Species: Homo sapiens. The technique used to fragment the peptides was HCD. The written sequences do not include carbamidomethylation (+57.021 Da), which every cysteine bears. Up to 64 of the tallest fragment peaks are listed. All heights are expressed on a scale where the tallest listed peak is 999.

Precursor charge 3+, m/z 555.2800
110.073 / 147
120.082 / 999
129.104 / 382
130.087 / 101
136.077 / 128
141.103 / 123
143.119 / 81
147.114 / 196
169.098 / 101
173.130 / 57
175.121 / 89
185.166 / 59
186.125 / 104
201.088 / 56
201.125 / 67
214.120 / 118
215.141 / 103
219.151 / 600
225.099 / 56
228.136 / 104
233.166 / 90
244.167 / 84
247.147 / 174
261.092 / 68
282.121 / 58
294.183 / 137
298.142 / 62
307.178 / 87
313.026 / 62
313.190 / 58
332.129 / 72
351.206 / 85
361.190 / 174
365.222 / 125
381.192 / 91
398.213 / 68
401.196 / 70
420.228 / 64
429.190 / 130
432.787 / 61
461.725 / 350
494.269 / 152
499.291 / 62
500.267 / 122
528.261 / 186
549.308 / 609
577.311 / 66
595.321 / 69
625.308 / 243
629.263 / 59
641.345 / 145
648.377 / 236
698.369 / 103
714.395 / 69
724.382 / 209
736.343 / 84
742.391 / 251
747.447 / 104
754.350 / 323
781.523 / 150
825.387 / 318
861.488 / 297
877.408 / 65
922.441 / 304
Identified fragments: {"y1 +K": 147.11, "y2 +F": 294.18, "y3 +A": 365.22, "y4 +E": 494.27, "y5 +M": 625.31, "y6 +E": 754.35, "y7 +A": 825.39, "y8 +P": 922.44, "y8++": 461.73, "b4": 429.19, "b5 +V": 528.26, "b6 +L": 641.35, "b7 +T": 742.39, "b8++ +P": 420.23, "y1-H2O": 129.10, "y1-NH3": 130.09, "y6-H2O": 736.34, "b7-H2O": 724.38, "a4": 401.20, "a5": 500.27, "a7": 714.40, "internal PA-CO": 141.10, "internal PA": 169.10, "internal AE": 201.09, "internal LT": 215.14, "internal SH": 225.10, "internal EM": 261.09, "internal GSH": 282.12, "internal PAE": 298.14, "internal AEM": 332.13, "internal GSHV": 381.19, "internal PAEMEA": 629.26, "immonium H": 110.07, "immonium F": 120.08}
Ranking:
1) FGSHVLTPAEMEAFK (prob. 99%)
Elemental formula: C76H114N18O22S
Calculated mass: 1662.8076 Da
Precursor error: +6.4 ppm
Source protein: GTPase-activating protein and VPS9 domain-containing protein 1 (GAPVD1, Q14C86)
Position in protein: 874-888
Protein's organism: Homo sapiens
Measured neutral mass: 1662.818 Da
Stretches of unproven order: F1-H4